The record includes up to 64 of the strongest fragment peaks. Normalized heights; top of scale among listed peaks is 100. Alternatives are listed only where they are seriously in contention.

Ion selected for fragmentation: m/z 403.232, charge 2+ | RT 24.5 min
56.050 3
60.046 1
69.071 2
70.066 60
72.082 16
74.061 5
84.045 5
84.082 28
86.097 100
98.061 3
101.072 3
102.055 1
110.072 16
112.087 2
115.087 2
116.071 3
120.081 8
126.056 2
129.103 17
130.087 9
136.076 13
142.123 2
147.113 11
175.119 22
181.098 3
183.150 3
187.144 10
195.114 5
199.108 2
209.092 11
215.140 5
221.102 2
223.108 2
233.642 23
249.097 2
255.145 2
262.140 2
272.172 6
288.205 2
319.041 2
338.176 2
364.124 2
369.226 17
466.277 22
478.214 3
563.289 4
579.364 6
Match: EPLPPPR
Estimated probability: 98%
Modified residues: none
Molecular formula: C37H60N10O10
Calculated monoisotopic mass: 804.4494 Da
Matched intensity: 60%
Bond coverage: 5 of 6
Protein: Pre-mRNA-splicing factor ISY1 homolog (ISY1, Q9ULR0)
Taxon: Homo sapiens
Precursor neutral mass: 804.449 Da
Explained peaks: 70.066 immonium P | 84.045 immonium E-H2O | 86.097 immonium L/I | 102.055 a1 | 112.087 immonium R-NH3 | 175.119 y1 | 195.114 internal PP | 199.108 a2 | 209.092 b2-H2O | 233.642 y4++ | 255.145 y2-NH3 | 272.172 y2 | 369.226 y3 | 466.277 y4 | 579.364 y5

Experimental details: Species sampled: Homo sapiens. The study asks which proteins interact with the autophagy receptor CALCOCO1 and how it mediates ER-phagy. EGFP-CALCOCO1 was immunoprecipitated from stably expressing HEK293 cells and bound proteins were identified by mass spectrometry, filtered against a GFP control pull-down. Sample conditions: strain: Flp-In T-REx HEK293; material: cell lysate; genotype: stable expression of EGFP-CALCOCO1; treatment: bait: EGFP-CALCOCO1; extract: GFP immunoprecipitate. Peptides were produced with trypsin as the protease. The instrument in this experiment was Q Exactive; ions were fragmented by HCD.